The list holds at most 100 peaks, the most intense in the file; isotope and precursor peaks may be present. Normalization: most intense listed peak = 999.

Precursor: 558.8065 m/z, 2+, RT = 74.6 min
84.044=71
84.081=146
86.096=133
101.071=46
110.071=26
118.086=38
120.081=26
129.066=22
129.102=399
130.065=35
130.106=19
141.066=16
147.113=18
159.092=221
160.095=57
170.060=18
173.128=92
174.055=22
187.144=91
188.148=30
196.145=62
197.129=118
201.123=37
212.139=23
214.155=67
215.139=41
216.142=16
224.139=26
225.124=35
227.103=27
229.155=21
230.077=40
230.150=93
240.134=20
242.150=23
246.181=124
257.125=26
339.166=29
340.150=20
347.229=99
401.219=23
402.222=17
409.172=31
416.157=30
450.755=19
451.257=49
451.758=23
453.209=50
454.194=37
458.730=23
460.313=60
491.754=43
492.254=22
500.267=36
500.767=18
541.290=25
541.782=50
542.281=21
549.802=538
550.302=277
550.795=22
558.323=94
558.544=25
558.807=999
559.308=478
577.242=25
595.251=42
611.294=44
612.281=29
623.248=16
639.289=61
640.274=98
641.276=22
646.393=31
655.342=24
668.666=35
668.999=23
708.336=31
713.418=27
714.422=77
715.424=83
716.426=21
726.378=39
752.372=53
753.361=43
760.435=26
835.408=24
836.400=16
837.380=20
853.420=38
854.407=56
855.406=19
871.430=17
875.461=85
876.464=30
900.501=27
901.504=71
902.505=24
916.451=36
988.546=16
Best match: QLDNWLTKV [firm]
Modified residues: none; Error: +0.8 ppm; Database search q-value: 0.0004; Organism: Homo sapiens; Measured neutral mass: 1115.598 Da
Identified fragments: 558.807 is precursor^2, 549.802 is precursor-H2O^2, 559.308 is precursor^2+i, 550.302 is precursor-H2O^2+i, 159.092 is imm. W, 84.081 is imm. K-NH3, 86.096 is imm. L/I, 246.181 is y2, 197.129 is int. LT-H2O, 347.229 is y3, 640.274 is b5-NH3, 230.150 is int. TK, 187.144 is int. LT-CO, 875.461 is y7, 84.044 is imm. Q-NH3, 214.155 is a2, 639.289 is b5-H2O, 460.313 is y4, 160.095 is imm. W+i, 854.407 is b7-NH3, 752.372 is b6-H2O, 453.209 is b4-H2O, 101.071 is a1, 491.754 is b8-NH3^2, 753.361 is b6-NH3, 215.139 is int. LT, 230.077 is int. DN, 853.420 is b7-H2O, 118.086 is y1, 454.194 is b4-NH3, 500.267 is b8^2, 225.124 is b2-NH3, 646.393 is y5, 876.464 is y7+i, 416.157 is int. DNW, 188.148 is int. LT-CO+i, 339.166 is b3-H2O, 224.139 is b2-H2O, 760.435 is y6, 401.219 is int. WLT, 212.139 is int. TK-H2O, 242.150 is b2, 492.254 is b8-NH3^2+i, 641.276 is b5-NH3+i, 229.155 is y2-NH3, 340.150 is b3-NH3, 855.406 is b7-NH3+i, 500.767 is b8^2+i, 871.430 is b7, 988.546 is y8

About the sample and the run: Sample from Homo sapiens. Conditions of this sample: run type: fraction series; strain: SK-N-MC expressing HLA-A*02:01; material: cells; health: Ewing sarcoma; treatment: interferon gamma; dose: 100 IU/mL; time: 24 h; extract: HLA class I peptides (bb7.2 immunoprecipitation); fraction: 7. Undigested sample; no protease applied. Fragment spectra were generated by HCD and measured on Orbitrap Fusion.